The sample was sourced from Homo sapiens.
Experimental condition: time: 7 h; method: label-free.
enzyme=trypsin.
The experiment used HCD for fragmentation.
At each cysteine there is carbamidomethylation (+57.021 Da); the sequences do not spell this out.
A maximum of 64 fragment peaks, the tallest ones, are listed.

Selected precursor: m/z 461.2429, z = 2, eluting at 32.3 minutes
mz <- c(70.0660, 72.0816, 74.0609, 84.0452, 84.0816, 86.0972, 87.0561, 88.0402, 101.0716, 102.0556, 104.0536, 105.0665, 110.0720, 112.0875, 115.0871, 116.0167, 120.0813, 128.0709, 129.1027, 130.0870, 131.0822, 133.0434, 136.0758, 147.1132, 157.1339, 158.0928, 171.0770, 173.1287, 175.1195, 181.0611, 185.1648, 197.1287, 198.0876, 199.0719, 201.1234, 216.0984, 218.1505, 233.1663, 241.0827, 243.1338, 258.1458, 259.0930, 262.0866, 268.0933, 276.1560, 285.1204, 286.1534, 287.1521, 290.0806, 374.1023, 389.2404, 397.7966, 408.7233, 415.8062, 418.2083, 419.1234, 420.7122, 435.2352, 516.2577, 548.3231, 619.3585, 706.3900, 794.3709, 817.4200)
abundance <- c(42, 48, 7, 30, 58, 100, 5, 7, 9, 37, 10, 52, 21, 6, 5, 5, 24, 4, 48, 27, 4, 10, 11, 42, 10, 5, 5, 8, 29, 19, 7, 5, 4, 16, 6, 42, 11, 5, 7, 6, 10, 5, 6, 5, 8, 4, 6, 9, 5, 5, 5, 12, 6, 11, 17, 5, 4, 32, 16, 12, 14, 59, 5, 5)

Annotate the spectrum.
175.1195 y1 +R, 435.2352 y3 +PY, 548.3231 y4 +L, 619.3585 y5 +A, 706.3900 y6 +S, 216.0984 b2 +SQ, 158.0928 y1-17, 418.2083 y3-17, 817.4200 y7-17, 408.7233 y7-18^2+, 198.0876 b2-18, 199.0719 b2-17, 285.1204 b3-18, 70.0660 imm(P), 84.0452 imm(Q-17), 86.0972 imm(L/I), 101.0716 imm(Q), 112.0875 imm(R-17), 136.0758 imm(Y)

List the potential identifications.
SQSALPYR
Posterior probability: 99%

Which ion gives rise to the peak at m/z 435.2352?
The peak at m/z 435.2352 belongs to y3, i.e. the last 3 residues (PYR), charge 1+.

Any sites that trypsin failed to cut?
There are none.

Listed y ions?
y1, y3, y4, y5 and y6.